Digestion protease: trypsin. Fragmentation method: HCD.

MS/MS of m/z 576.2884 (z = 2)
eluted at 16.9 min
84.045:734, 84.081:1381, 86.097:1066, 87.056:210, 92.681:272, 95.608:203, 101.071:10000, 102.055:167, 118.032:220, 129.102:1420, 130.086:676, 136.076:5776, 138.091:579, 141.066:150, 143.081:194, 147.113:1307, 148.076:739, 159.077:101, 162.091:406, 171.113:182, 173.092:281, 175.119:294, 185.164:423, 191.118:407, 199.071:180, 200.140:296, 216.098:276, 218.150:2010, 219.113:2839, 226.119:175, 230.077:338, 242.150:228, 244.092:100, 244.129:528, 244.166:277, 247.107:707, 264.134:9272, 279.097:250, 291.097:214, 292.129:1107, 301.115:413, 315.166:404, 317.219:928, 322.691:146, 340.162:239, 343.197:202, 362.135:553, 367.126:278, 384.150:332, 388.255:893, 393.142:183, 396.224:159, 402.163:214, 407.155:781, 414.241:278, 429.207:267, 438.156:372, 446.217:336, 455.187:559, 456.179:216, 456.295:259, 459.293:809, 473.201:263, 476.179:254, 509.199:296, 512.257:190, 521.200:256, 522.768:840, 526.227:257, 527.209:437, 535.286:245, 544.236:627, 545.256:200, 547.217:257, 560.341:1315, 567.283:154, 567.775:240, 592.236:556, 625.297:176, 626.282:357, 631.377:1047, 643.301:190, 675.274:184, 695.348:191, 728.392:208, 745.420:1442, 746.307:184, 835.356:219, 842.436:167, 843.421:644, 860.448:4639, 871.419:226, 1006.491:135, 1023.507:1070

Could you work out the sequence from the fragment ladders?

The precursor appears at m/z 576.2884 with charge 2+; its neutral mass is 1150.562 Da.

y series, reading in from the C-terminus, initial value water plus a proton (19.018):
y1 147.113: +128.095 = K
y2 218.150: +71.037 = A
y3 317.219: +99.069 = V
y4 388.255: +71.036 = A
y5 459.293: +71.038 = A
y6 560.341: +101.048 = T
y7 631.377: +71.036 = A
y8 745.420: +114.043 = N
y9 860.448: +115.028 = D
y10 1023.507: +163.059 = Y
Last y ion to MH+: 128.06 = A with the terminal +57.02

Here is the b series, read from the N-terminus and starting from a proton (1.007):
b2 292.129: +291.122 = a gap (could be Q + Y, in either order)
b3 407.155: +115.026 = D
b4 521.200: +114.045 = N
b5 592.236: +71.036 = A
b(n) 835.356: +243.120 = a gap (could be D + K, or G + W, or R + S, in either order)
From the last b ion to the whole peptide (MH+, less water): 298.20 = an unresolved gap

Match: (+57.02)-AYDNATAAVAK, calculated mass 1150.562 Da.

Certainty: probable, 85%
Assigned peaks: imm K-NH3 (84.081), imm N (87.056), a1 (101.071), y1-H2O (129.102), y1-NH3 (130.086), imm Y (136.076), internal AA (143.081), y1 (147.113), internal AV (171.113), internal AT (173.092), y2-H2O (200.140), y2 (218.150), internal ATA-H2O (226.119), internal DN (230.077), internal AAV (242.150), internal ATA (244.129), a2 (264.134), internal YD (279.097), b2 (292.129), internal DNA (301.115), internal ATAA (315.166), y3 (317.219), internal TAAV (343.197), y4 (388.255), internal YDN (393.142), internal DNAT (402.163), b3 (407.155), y5 (459.293), y10²⁺ (512.257), b4 (521.200), y6 (560.341), p-H2O²⁺ (567.283), p-NH3²⁺ (567.775), b5 (592.236), y7 (631.377), b6-H2O (675.274), y8-NH3 (728.392), y8 (745.420), b7-H2O (746.307), b8 (835.356), y9-H2O (842.436), y9-NH3 (843.421), y9 (860.448), y10-NH3 (1006.491), y10 (1023.507)